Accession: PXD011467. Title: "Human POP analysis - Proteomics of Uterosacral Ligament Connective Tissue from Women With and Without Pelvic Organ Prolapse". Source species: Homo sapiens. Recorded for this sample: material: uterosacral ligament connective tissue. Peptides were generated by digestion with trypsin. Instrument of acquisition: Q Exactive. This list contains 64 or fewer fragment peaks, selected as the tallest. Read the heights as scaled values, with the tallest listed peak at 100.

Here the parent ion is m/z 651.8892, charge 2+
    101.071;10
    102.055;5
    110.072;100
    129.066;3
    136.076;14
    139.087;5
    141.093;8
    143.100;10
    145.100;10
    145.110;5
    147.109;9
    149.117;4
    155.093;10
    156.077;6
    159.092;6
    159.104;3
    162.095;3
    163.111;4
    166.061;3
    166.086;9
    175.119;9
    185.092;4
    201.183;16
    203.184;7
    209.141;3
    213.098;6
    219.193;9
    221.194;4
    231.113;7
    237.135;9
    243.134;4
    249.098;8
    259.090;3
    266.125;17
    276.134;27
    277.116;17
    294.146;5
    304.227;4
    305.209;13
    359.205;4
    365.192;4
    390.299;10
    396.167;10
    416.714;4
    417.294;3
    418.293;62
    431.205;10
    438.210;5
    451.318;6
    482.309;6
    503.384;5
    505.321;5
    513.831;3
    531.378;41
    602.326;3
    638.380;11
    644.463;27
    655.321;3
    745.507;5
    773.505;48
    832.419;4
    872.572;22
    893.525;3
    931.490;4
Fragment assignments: y1 (166.09), y2 (294.15), y3 (431.21), b1 (418.29), b2 (531.38), b3 (644.46), b4 (773.51), b5 (872.57), b6^2 (505.32), y2-H2O (276.13), y2-NH3 (277.12), a1 (390.30), a2 (503.38), a4 (745.51), internal-VH-CO (209.14), internal-VH (237.14), internal-LE (243.13), internal-HQ (266.13), internal-VHQ (365.19), imm. Q (101.07), imm. E (102.06), imm. H (110.07), whole tag (305.21)
Ranking:
1. [iTRAQ8plex]-LILEVHQF [near certain]
Modifications: an iTRAQ 8-plex tag on the N-terminus
Calculated monoisotopic mass: 1301.7650 Da
Precursor error: -0.9 ppm
Intensity explained: 65%
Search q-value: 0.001
Source protein: Spectrin beta chain, non-erythrocytic 1 (SPTBN1, Q01082)
Neutral mass: 1301.764 Da
Specificity: one end was not made by the enzyme
Stretches of unproven order: none